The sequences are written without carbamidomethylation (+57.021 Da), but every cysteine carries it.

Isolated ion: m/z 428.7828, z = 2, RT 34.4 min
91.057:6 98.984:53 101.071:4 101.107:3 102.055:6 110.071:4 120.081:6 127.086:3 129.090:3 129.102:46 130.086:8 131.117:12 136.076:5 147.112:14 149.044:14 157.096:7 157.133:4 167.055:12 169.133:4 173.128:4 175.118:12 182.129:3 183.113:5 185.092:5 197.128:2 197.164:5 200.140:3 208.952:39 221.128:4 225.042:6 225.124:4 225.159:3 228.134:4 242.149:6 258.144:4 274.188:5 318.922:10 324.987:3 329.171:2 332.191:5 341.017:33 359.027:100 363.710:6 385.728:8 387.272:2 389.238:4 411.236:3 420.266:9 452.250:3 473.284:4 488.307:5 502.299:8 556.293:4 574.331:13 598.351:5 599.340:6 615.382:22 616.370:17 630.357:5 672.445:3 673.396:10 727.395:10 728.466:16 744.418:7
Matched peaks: 175.118 y1+ +R, 274.188 y2+ +V, 387.272 y3+ +I, 502.299 y4+ +D, 615.382 y5+ +I, 728.466 y6+ +L, 598.351 y5-NH3+, 225.159 b2-NH3+, 101.107 a1+, 420.266 parent-NH3++
Peptide: KLIDIVR (prob. 90%); or KLLGLGQK (prob. 5%)
Modified residues: none
Molecular formula: C39H73N11O10
Calculated mass: 855.5542 Da
Cleavages seen: 6 of 6
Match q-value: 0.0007

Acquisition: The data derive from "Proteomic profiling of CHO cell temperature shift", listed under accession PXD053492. The sample originates from Cricetulus griseus. Experimental condition: strain: CHO-K1 (monoclonal antibody producing); material: cells; medium: SFM-II; treatment: temperature shift to 31 °C. Digestion of the proteins employed trypsin. Fragmentation was carried out by HCD, with Orbitrap Eclipse as the instrument.